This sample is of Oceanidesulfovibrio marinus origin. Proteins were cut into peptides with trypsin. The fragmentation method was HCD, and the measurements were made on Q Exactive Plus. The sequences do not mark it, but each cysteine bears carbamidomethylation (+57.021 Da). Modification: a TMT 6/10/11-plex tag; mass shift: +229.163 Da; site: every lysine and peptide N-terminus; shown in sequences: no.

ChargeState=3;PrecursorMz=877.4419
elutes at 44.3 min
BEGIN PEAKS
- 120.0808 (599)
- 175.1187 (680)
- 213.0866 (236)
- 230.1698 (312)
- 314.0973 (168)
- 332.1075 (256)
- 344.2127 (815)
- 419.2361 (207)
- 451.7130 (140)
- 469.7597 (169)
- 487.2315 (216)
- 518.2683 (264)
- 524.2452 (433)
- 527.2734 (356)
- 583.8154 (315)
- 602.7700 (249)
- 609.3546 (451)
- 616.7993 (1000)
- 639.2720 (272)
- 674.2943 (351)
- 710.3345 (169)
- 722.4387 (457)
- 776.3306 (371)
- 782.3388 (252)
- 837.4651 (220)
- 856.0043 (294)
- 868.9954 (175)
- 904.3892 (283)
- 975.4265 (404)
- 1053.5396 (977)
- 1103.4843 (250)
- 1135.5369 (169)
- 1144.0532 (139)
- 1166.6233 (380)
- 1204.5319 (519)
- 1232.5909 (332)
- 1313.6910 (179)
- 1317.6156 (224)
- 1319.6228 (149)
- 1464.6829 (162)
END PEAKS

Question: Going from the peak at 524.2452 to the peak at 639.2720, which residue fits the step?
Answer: The residue matching the gap of 115.0268 is aspartate (D), residue mass 115.0269.

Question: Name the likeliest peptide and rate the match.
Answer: NPPAIDTDIFLTQAQHDAYDR - 0.99

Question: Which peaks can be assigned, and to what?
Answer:
* 1053.5396 = b8
* 344.2127 = b1
* 175.1187 = y1
* 120.0808 = Imm-F
* 1204.5319 = y10
* 722.4387 = b5
* 609.3546 = b4
* 524.2452 = y4
* 975.4265 = y8
* 1166.6233 = b9
* 776.3306 = y6
* 230.1698 = cleaved tag
* 904.3892 = y7
* 639.2720 = y5
* 332.1075 = int(DTD)
* 1103.4843 = y9
* 602.7700 = y10^2
* 1317.6156 = y11
* 837.4651 = b6
* 1313.6910 = b10
* 1135.5369 = y20-17^2
* 314.0973 = int(DTD-18)
* 1464.6829 = y12
* 1144.0532 = y20^2

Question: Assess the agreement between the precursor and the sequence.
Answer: Error in ppm: +2.4 (calculated m/z 877.4398).

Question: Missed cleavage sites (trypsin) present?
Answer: No, none.